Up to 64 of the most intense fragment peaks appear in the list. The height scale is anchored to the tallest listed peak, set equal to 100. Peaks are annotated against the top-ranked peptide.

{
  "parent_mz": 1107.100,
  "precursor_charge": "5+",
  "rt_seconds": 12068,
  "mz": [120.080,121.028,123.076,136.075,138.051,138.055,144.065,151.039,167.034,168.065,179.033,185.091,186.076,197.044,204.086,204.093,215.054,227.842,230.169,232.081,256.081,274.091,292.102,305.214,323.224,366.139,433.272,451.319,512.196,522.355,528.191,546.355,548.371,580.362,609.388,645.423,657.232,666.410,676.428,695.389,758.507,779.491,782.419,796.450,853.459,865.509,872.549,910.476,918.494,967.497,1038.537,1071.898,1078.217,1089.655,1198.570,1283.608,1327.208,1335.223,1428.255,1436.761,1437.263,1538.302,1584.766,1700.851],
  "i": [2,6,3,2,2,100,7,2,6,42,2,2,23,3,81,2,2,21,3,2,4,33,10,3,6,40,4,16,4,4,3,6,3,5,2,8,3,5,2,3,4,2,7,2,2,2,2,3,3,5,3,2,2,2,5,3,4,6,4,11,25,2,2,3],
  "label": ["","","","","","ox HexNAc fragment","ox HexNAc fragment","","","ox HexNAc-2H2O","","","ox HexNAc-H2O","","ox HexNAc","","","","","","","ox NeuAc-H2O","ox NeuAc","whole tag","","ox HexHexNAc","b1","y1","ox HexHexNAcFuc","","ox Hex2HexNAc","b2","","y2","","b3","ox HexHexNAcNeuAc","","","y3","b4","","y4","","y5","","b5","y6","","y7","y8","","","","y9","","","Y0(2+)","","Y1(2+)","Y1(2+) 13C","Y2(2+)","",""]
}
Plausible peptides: {"(+304.21)-QLVLNLTGNTLC(+57.02)AGGASDEK(+304.21) carrying about 2862 Da of N-glycan of unsettled composition": 0.90}

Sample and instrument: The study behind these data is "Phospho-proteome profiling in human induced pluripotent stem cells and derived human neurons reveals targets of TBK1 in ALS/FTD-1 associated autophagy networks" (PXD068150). The biological source of the sample is Homo sapiens. Conditions of this sample: method: TMTpro 18-plex, Orbitrap HCD MS2. Digestion enzyme: trypsin. The spectra were recorded with HCD fragmentation.